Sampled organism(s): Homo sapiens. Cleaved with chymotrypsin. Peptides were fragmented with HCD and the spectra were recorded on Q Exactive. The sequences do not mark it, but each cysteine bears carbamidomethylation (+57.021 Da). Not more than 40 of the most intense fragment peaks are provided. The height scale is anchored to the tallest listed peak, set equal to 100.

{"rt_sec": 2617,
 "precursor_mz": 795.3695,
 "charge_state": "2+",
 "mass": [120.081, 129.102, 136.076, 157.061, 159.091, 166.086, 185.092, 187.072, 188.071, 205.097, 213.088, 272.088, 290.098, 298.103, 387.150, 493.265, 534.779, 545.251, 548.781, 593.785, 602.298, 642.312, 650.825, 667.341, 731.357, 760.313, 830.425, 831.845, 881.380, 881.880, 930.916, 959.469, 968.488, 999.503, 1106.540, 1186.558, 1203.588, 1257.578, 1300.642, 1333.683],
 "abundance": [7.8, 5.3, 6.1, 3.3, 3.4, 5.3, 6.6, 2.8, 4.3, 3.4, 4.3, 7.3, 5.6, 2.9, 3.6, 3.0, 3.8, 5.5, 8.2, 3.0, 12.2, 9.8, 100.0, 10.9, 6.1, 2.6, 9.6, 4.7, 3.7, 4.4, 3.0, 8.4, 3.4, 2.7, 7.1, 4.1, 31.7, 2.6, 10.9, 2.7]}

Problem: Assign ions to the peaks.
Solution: imm. F at 120.081, b2-H2O at 157.061, imm. W at 159.091, internal DP-CO at 185.092, y1 at 205.097, internal DP at 213.088, b3-H2O at 272.088, b3 at 290.098, b4 at 387.150, y10-NH3^2 at 593.785, y10^2 at 602.298, y11-NH3^2 at 642.312, y11^2 at 650.825, y6 at 731.357, b7 at 760.313, y7 at 830.425, y8 at 959.469, y9 at 1106.540, y10-NH3 at 1186.558, y10 at 1203.588, b12 at 1257.578, y11 at 1300.642

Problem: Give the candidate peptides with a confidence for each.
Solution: SSDPPFEVRGANQW [99%]

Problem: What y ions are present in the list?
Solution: y1, y6, y7, y8, y9, y10 and y11.

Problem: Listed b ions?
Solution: b3, b4, b7 and b12.

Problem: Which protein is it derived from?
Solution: Pyruvate dehydrogenase E1 component subunit alpha, somatic form, mitochondrial (PDHA1, P08559), residues 370 to 383.

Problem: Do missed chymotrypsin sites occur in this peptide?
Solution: 1 in total, after F6.